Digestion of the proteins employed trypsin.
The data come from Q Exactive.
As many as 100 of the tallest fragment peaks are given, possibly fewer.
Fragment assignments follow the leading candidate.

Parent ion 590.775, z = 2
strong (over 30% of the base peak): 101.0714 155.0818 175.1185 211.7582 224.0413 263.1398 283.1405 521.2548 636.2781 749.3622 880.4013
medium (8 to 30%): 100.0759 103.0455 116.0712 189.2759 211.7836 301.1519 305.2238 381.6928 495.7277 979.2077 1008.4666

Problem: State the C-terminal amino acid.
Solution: R (arginine).

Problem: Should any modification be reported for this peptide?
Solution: None.

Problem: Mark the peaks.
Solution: 101.0714 [Q immonium], 155.0818 [b2-H2O], 175.1185 [y1], 283.1405 [b3-H2O], 301.1519 [b3], 495.7277 [y8-H2O^2+], 521.2548 [y4], 636.2781 [y5], 749.3622 [y6], 880.4013 [y7], 1008.4666 [y8]

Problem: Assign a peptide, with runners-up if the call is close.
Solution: ATQMLDSMQR
How sure: firm, 99%

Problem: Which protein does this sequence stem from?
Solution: Pyruvate kinase (pyk, P80885), residues 277 to 286.

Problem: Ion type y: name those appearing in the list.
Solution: y1, y4, y5, y6, y7 and y8.

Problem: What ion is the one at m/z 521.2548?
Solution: Peak m/z 521.2548 -> y4: the last 4 residues (SMQR), charge 1+.

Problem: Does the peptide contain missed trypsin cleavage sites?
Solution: None present.